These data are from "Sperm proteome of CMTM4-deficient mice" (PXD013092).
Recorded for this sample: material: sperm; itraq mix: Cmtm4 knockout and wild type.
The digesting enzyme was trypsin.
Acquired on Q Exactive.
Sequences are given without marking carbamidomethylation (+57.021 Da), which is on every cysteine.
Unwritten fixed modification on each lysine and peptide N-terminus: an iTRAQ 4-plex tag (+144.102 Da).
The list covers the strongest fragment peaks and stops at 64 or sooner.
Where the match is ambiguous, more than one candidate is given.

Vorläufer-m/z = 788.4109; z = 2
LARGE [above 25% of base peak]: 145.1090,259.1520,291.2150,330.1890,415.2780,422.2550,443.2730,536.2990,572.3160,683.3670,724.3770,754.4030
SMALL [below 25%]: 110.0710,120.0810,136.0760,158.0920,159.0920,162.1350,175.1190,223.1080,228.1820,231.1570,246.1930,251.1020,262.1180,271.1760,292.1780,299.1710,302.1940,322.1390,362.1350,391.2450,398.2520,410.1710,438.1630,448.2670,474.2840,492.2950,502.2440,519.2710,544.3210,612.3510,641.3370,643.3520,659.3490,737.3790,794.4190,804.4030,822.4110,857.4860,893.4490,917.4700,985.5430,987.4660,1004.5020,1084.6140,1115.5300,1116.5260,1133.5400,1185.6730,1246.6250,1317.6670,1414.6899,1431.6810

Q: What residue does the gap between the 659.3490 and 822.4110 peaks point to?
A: Difference 163.0620, in line with tyrosine (Y) (residue mass 163.0633).

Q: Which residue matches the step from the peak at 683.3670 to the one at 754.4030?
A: The peaks are 71.0360 apart, matching alanine (A) with residue mass 71.0371.

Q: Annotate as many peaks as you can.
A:
291.2150 y1
422.2550 y2
536.2990 y3
683.3670 y4
754.4030 y5
917.4700 y6
1004.5020 y7
1133.5400 y8
1246.6250 y9
1317.6670 y10
259.1520 b1
330.1890 b2
443.2730 b3
572.3160 b4
659.3490 b5
822.4110 b6
893.4490 b7
519.2710 y3-NH3
737.3790 y5-NH3
987.4660 y7-NH3
1115.5300 y8-H2O
641.3370 b5-H2O
804.4030 b6-H2O
231.1570 a1
302.1940 a2
415.2780 a3
544.3210 a4
794.4190 a6
223.1080 internal SY-CO
251.1020 internal SY
262.1180 internal FN
322.1390 internal SYA
120.0810 imm F
136.0760 imm Y
145.1090 cleaved tag
1116.5260 y8-H2O isotope

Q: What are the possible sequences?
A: NALESYAFNMK
ID confidence: firm

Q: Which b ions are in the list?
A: b1, b2, b3, b4, b5, b6 and b7.